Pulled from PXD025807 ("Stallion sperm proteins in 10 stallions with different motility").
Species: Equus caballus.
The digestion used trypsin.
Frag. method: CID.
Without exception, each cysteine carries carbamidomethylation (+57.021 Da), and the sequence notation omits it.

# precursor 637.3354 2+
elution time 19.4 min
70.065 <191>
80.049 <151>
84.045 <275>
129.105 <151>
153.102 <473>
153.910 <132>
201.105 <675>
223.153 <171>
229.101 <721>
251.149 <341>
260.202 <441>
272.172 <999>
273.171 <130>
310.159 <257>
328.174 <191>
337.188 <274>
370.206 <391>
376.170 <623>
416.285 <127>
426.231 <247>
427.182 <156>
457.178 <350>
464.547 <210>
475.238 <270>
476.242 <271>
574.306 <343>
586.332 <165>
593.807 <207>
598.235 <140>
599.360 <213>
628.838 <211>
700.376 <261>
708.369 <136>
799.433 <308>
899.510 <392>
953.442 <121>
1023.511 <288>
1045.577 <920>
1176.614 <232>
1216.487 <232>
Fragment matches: y2 +PR = 272.172 | y5 +TNV = 586.332 | y6 +N = 700.376 | y9 +FVV = 1045.577 | y10 +M = 1176.614 | b2 +PM = 229.101 | b3 +F = 376.170 | b4 +V = 475.238 | b5 +V = 574.306 | a2 = 201.105 | Imm-P = 70.065
Candidate: PMFVVNTNVPR - 90%
Chemical formula: C57H92N16O15S
Theoretical neutral mass: 1272.6649 Da
Share of listed intensity explained: 44%
Backbone bonds with an ion: 7 of 10
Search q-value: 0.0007
Protein match: Macrophage migration inhibitory factor (MIF, F6S243)
Position in protein: 2-12
Precursor neutral mass: 1272.656 Da